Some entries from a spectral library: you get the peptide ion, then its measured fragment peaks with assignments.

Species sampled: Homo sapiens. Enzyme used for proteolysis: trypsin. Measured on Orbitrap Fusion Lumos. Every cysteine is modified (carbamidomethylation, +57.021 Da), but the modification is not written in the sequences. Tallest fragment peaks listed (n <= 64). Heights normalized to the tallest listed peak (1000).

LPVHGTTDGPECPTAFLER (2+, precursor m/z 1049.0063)
168.07; 105
175.12; 231 (y1)
183.15; 150 (a2)
200.10; 161
215.37; 108
250.12; 168
271.14; 161
345.22; 436
419.28; 188
447.27; 253 (b4)
456.25; 275
472.28; 307
512.21; 128
764.64; 135
796.49; 240
821.42; 317 (b8)
833.45; 160 (y7)
886.40; 144
894.41; 467 (y16++)
992.46; 165 (y18++)
992.98; 241
993.47; 338 (y8)
1040.01; 261 (prec-H2O++)
1192.66; 255
1219.58; 197 (y10)
1232.13; 142
1276.60; 1000 (y11)
1392.61; 176
1416.65; 218
1492.67; 229 (y13)
1593.74; 234 (y14)
1650.74; 625 (y15)
1787.78; 180 (y16)
Posterior probability: 99%